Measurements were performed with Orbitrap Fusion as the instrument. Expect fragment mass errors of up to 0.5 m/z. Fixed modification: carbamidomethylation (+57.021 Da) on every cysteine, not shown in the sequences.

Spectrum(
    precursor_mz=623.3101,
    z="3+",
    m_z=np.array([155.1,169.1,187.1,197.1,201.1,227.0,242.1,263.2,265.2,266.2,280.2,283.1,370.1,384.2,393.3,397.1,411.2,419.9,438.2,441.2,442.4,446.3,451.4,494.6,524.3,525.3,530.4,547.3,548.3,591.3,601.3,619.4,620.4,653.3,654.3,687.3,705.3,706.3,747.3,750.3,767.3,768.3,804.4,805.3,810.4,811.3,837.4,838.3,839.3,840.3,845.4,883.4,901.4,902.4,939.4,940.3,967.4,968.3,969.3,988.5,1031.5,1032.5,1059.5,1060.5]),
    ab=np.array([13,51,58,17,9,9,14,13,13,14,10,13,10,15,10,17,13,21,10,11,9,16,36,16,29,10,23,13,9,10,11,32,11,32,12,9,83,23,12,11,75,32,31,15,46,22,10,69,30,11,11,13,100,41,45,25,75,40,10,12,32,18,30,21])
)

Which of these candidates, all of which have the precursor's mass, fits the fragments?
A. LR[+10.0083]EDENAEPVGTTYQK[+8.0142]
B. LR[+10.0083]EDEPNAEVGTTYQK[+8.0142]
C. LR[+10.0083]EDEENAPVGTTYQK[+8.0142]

Answer: A

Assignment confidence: almost certain, 99%
Peak identities: 155.1 = y1; 265.2 = y2-H2O; 280.2 = b2; 283.1 = y2; 384.2 = b6²⁺; 419.9 = b7²⁺; 446.3 = y3; 451.4 = y8²⁺; 524.3 = b4; 525.3 = b4 13C; 547.3 = y4; 653.3 = b5; 654.3 = b5 13C; 687.3 = y6-H2O; 705.3 = y6; 706.3 = y6 13C; 767.3 = b6; 768.3 = b6 13C; 804.4 = y7; 805.3 = y7 13C; 838.3 = b7; 839.3 = b7 13C; 883.4 = y8-H2O; 901.4 = y8; 902.4 = y8 13C; 967.4 = b8; 968.3 = b8 13C